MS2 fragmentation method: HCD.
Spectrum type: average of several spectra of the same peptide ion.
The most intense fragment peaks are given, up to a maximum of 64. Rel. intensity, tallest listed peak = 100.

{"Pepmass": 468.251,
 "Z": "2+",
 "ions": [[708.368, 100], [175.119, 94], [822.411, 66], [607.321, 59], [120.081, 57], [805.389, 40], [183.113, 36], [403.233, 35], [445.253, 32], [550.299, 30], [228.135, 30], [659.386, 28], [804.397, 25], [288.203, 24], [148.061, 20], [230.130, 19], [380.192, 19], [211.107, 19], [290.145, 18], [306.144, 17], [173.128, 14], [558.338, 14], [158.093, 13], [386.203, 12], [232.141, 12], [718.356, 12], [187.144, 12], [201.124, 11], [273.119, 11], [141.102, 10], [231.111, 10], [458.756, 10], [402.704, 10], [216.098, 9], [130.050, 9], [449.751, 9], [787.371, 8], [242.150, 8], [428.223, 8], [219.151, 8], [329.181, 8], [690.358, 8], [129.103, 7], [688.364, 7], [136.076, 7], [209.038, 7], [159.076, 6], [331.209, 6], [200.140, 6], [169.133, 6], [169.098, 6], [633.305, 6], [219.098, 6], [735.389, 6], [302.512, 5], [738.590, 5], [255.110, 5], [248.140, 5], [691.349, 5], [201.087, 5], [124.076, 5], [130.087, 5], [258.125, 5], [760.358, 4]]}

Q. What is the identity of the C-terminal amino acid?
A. Arginine, written R.

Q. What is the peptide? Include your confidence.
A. INTGFLDR (high, 99%)

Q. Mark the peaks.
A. 120.081 F immonium | 158.093 y1-NH3 | 159.076 TG internal | 175.119 y1 | 200.140 a2 | 211.107 b2-NH3 | 216.098 NT internal | 228.135 b2 | 273.119 y2-NH3 | 290.145 y2 | 306.144 TGF internal | 329.181 b3 | 386.203 b4 | 402.704 y7-H2O++ | 403.233 y3 | 550.299 y4 | 607.321 y5 | 690.358 y6-H2O | 691.349 y6-NH3 | 708.368 y6 | 804.397 y7-H2O | 805.389 y7-NH3 | 822.411 y7

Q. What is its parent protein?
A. Malate synthase G (glcB, P37330), residues 449 to 456.